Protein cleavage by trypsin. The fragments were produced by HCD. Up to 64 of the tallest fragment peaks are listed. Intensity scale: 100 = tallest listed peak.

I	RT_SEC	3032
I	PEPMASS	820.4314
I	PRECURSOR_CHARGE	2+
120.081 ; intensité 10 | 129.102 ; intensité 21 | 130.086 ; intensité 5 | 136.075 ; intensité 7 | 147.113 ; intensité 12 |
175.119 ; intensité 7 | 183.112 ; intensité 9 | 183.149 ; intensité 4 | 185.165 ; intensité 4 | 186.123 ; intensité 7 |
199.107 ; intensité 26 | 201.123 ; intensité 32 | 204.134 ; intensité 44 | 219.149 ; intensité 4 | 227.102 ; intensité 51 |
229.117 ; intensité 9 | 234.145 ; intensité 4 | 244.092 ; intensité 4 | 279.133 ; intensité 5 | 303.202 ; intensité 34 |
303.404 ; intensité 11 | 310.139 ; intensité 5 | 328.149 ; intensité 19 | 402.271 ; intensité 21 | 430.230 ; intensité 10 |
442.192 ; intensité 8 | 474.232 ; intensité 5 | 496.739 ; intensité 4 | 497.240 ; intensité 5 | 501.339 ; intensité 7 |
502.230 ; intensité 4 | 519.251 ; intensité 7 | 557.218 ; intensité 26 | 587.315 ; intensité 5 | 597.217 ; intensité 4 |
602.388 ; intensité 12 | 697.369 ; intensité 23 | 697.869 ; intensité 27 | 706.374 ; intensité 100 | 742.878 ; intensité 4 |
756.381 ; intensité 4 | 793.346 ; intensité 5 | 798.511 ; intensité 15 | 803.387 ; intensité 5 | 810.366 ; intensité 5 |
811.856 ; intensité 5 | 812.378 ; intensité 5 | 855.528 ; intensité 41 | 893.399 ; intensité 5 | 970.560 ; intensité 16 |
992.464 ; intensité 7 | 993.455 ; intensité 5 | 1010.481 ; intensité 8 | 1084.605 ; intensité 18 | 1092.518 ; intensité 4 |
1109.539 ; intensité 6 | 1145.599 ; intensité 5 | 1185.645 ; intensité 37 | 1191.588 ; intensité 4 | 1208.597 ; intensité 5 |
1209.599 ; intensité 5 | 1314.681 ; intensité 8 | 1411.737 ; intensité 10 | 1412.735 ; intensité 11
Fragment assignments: y1 +K (147.113), y2 +G (204.134), y3 +V (303.202), y4 +V (402.271), y5 +V (501.339), y6 +T (602.388), y8 +PV (798.511), y9 +G (855.528), y10 +D (970.560), y11 +N (1084.605), y12 +T (1185.645), y13 +E (1314.681), y14 +P (1411.737), y14^2 (706.374), b2 +EV (229.117), y1-18 (129.102), y1-17 (130.086), y2-18 (186.123), y14-18^2 (697.369), a2 (201.123), int PE-28 (199.107), int PE (227.102), int PET-18 (310.139), int PET (328.149), int PETN (442.192), int PETND (557.218), y14-18^2 M+1 (697.869), y14 M+1 (1412.735)
Candidate peptides: {"EVPETNDGPVTVVVGK": "99%"}
Mods: none
Calculated mass: 1638.8465 Da
Error: +1.1 ppm
Explained intensity: 76%
Bond coverage: 13 of 15
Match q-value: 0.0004
Peptide ends: one end was not made by the enzyme
Order not fixed by the main ion series: E1-V2, P9-V10